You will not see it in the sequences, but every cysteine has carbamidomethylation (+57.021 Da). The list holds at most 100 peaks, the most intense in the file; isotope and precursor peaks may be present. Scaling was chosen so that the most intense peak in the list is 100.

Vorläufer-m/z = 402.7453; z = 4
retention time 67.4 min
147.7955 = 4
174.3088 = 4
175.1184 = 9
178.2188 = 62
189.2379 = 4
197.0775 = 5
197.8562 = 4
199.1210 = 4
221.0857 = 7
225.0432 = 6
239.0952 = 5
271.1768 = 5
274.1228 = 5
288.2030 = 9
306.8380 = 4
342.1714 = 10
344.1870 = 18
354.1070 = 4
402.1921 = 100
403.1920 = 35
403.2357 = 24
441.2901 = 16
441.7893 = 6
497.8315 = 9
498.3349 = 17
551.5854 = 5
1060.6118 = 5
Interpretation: EELK(gg)LNIRPLLR
Assignment confidence: 0.90
Mods: a diglycine remnant of ubiquitin on K4
Matched intensity: 23%
Peaks accounted for: y_1 (175.1184) | y_2-NH3 (271.1768) | y_2 (288.2030) | a_3 (344.1870) | y_7++ (441.2901) | y_7++ M+1 (441.7893) | y_8++ (497.8315) | y_4 (498.3349)

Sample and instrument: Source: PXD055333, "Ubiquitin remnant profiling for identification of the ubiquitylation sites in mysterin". Origin (species): Homo sapiens. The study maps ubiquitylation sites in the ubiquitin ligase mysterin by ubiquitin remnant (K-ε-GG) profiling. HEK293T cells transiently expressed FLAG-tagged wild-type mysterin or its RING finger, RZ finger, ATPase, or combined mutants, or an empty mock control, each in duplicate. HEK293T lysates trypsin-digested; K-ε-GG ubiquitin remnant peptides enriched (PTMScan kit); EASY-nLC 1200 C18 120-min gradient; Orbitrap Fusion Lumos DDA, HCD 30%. Experimental condition: strain: HEK293T; material: cells; genotype: mysterin RING finger and ATPase mutant (H4014N/K2426A/K2775A) overexpression; extract: K-ε-GG ubiquitin remnant peptide enrichment. Enzymatic digestion was performed using trypsin. Run on Orbitrap Fusion Lumos, fragmented with HCD.